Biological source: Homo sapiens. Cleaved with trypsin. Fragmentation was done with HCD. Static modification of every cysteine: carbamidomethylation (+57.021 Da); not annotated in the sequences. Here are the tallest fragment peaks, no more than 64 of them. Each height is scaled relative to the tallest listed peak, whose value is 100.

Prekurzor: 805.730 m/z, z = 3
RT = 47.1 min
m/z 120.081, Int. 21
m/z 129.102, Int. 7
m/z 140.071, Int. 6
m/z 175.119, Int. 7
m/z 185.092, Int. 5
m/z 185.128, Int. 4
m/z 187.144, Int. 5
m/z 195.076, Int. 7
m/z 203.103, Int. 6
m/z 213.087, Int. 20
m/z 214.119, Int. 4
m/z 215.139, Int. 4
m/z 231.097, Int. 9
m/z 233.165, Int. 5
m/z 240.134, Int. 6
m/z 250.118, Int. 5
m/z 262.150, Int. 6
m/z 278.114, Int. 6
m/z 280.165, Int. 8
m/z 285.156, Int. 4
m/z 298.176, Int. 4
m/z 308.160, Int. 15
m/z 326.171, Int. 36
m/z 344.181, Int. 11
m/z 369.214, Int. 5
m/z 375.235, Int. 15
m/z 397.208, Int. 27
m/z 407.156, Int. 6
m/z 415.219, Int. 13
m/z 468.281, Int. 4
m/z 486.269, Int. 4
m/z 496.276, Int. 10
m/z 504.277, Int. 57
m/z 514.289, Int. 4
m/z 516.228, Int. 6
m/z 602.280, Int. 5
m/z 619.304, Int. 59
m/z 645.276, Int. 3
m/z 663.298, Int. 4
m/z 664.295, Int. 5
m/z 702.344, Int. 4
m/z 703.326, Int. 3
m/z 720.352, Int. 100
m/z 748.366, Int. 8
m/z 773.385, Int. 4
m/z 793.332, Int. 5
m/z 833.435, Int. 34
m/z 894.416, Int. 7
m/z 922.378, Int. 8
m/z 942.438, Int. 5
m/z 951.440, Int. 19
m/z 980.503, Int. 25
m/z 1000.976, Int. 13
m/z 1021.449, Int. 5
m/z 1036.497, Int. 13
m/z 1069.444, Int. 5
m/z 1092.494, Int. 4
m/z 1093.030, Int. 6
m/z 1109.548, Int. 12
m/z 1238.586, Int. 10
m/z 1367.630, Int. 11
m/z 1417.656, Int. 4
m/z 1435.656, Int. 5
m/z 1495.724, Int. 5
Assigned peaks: y6 = 720.352, y5 = 619.304, y4 = 504.277, b3-H2O = 326.171, y7 = 833.435, b4-H2O = 397.208, y8 = 980.503, Imm-F = 120.081, b2-H2O = 213.087, y15^2+ = 951.440, y3 = 375.235, y17^2+ = 1036.497, b4 = 415.219, y16^2+ = 1000.976, y9 = 1109.548, y11 = 1367.630, b3 = 344.181, y10 = 1238.586, b5-H2O = 496.276, b2 = 231.097, y12^2+ = 748.366, y1 = 175.119, y14^2+ = 894.416, int NYE = 407.156, y18^2+ = 1093.030, int NY = 278.114, y2 = 262.150, a2 = 203.103, int EKEE = 516.228, y15-H2O^2+ = 942.438, y12 = 1495.724, b12 = 1435.656, int NY-CO = 250.118, y5-NH3 = 602.280, int TL-CO = 187.144, int VN = 214.119, y6-H2O = 702.344, int TL = 215.139, b12-H2O = 1417.656, b7-H2O = 773.385, y4-H2O = 486.269, b5 = 514.289, int LA = 185.128, int AVN = 285.156, y6-NH3 = 703.326
Shortlist: {"ETLAVNYEKEEEFLTN[Deamidated]ELSR": "90%"}
Modifications: deamidation on N16
Formula: C105H163N25O40
Calculated monoisotopic mass: 2414.1489 Da
Intensity explained: 85%
Protein: Coiled-coil domain-containing protein 6 (CCDC6, Q16204)
Location: 128-147